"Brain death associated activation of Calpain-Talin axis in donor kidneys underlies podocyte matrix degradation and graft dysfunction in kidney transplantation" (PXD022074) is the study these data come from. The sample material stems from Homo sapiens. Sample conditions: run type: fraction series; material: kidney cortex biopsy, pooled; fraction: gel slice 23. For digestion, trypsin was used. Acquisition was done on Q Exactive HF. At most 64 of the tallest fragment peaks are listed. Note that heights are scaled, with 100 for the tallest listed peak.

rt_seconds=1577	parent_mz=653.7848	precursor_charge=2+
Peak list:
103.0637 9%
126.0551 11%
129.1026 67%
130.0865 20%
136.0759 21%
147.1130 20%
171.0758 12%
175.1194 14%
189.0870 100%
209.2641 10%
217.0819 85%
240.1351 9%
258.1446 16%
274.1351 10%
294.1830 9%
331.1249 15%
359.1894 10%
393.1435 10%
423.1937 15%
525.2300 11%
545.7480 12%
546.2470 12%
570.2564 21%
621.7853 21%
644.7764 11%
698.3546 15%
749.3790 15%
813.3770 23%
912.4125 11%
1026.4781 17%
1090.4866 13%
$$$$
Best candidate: SENYDKFM[Oxidation]EK (prob. 99%)
PTMs: oxidation on M8
Theoretical neutral mass: 1305.5547 Da
Share of listed intensity explained: 79%
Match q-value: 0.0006
Protein: Fatty acid-binding protein, intestinal (FABP2, P12104)
Residues: 12-21
Protein's organism: Homo sapiens
Explained peaks: 147.1130 is y1 +K, 423.1937 is y3 +M[Oxidation]E, 570.2564 is y4 +F, 698.3546 is y5 +K, 813.3770 is y6 +D, 1090.4866 is y8 +NY, 545.7480 is y8++, 217.0819 is b2 +SE, 331.1249 is b3 +N, 129.1026 is y1-H2O, 130.0865 is y1-NH3, 258.1446 is y2-H2O, 749.3790 is y6-CH4SO, 189.0870 is a2, 621.7853 is p-CH4SO++, 644.7764 is p-H2O++, 393.1435 is int NYD, 136.0759 is Imm-Y, 546.2470 is y8++ M+1